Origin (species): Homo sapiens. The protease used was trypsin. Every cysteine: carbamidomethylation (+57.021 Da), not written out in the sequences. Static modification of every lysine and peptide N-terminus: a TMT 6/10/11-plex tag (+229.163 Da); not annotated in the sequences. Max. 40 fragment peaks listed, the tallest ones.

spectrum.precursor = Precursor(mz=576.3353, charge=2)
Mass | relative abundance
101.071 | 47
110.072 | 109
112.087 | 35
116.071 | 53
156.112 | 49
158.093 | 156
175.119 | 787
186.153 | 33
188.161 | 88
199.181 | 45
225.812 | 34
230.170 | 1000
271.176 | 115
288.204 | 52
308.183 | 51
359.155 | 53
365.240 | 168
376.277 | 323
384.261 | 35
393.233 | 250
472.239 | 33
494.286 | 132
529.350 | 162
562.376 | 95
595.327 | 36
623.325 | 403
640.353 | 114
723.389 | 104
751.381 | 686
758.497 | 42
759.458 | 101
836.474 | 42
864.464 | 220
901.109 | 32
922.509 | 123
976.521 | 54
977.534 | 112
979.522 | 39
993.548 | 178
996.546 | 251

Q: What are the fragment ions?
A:
175.119: y1
288.204: y2
529.350: y4
393.233: b1
494.286: b2
623.325: b3
751.381: b4
864.464: b5
158.093: y1-NH3
271.176: y2-NH3
384.261: y3-NH3
365.240: a1
595.327: a3
723.389: a4
836.474: a5
359.155: internal-TEQ
472.239: internal-TEQL
101.071: imm. Q
112.087: imm. R-NH3
230.170: cleaved tag

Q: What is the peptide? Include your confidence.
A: YTEQLLR [confident]

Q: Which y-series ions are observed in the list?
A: y1, y2 and y4.

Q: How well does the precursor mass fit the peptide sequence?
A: Theoretical m/z 576.3347; mass error +1.0 ppm.